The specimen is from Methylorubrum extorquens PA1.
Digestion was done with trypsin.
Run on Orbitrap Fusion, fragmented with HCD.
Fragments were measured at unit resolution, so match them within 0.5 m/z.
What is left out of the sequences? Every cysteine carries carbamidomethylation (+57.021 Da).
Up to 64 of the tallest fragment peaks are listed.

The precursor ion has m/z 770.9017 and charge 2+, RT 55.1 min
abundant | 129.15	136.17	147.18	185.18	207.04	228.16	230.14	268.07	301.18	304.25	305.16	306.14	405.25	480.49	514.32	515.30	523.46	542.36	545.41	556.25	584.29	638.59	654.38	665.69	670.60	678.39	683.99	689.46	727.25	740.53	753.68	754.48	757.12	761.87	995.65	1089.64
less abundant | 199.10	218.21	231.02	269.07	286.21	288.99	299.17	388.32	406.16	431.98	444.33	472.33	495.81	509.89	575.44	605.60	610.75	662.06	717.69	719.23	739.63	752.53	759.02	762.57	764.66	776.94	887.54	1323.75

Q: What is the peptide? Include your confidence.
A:
- AGFRDVQIMAYAAK, 99%

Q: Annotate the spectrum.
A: 147.18 is y(1), 218.21 is y(2), 523.46 is y(5), 654.38 is y(6), 129.15 is b(2), 887.54 is b(8), 1089.64 is b(10), 545.41 is b(10)++, 1323.75 is b(12), 761.87 is parent-H2O++, 136.17 is immonium Y

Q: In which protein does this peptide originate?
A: Delta-aminolevulinic acid dehydratase (hemB, A0AAX3WFN2), residues 206 to 219.

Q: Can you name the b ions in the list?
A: b2, b8, b10 and b12.

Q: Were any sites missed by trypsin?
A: Cleavage did not occur after R4; the total is 1.

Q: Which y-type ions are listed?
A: y1, y2, y5 and y6.